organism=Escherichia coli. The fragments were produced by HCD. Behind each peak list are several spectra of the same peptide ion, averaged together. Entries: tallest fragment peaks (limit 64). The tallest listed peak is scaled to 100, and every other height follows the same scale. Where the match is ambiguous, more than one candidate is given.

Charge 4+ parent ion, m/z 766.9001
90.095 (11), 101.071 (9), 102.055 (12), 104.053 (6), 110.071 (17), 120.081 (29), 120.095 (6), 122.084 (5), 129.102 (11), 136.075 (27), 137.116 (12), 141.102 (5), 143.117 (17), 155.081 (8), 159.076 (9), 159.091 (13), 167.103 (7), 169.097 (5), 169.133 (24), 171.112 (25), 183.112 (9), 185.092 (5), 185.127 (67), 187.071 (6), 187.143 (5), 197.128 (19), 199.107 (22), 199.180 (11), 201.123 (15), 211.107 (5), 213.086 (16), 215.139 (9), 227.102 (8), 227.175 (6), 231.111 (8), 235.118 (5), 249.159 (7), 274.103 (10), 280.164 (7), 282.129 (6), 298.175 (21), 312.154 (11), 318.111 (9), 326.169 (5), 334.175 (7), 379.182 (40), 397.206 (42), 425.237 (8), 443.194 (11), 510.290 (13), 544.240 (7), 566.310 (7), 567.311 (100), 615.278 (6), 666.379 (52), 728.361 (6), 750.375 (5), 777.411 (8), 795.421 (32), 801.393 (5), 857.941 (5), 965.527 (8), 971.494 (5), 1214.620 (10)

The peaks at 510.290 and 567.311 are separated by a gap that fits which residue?
It works out to 57.021, which fits glycine (G) (residue mass 57.021).

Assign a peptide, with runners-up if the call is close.
TPVMDALWANR[+10.0083]PHTLIDASGLEVGLPDR[+10.0083]
Conf.: very high, 99%

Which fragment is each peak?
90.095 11 n/a
101.071 9 n/a
102.055 12 imm. E
104.053 6 imm. M
110.071 17 imm. H
120.081 29 n/a
120.095 6 n/a
122.084 5 n/a
129.102 11 n/a
136.075 27 n/a
137.116 12 n/a
141.102 5 n/a
143.117 17 n/a
155.081 8 n/a
159.076 9 int AS
159.091 13 imm. W
167.103 7 n/a
169.097 5 n/a
169.133 24 int PV-CO
171.112 25 a2
183.112 9 n/a
185.092 5 int PD-CO
185.127 67 y1
187.071 6 int DA
187.143 5 int TL-CO
197.128 19 int PV
199.107 22 b2
199.180 11 int LI-CO
201.123 15 n/a
211.107 5 n/a
213.086 16 int PD
215.139 9 int TL
227.102 8 n/a
227.175 6 int LI
231.111 8 n/a
235.118 5 int PH
249.159 7 n/a
274.103 10 int DAS
280.164 7 b3-H2O
282.129 6 n/a
298.175 21 b3
312.154 11 n/a
318.111 9 int MDA
326.169 5 int LPD
334.175 7 n/a
379.182 40 n/a
397.206 42 y3
425.237 8 n/a
443.194 11 int PVMD
510.290 13 y4
544.240 7 b5
566.310 7 n/a
567.311 100 y5
615.278 6 b6
666.379 52 y6
728.361 6 b7
750.375 5 b13 2+
777.411 8 y7-H2O
795.421 32 y7
801.393 5 n/a
857.941 5 n/a
965.527 8 y9
971.494 5 b17 2+
1214.620 10 n/a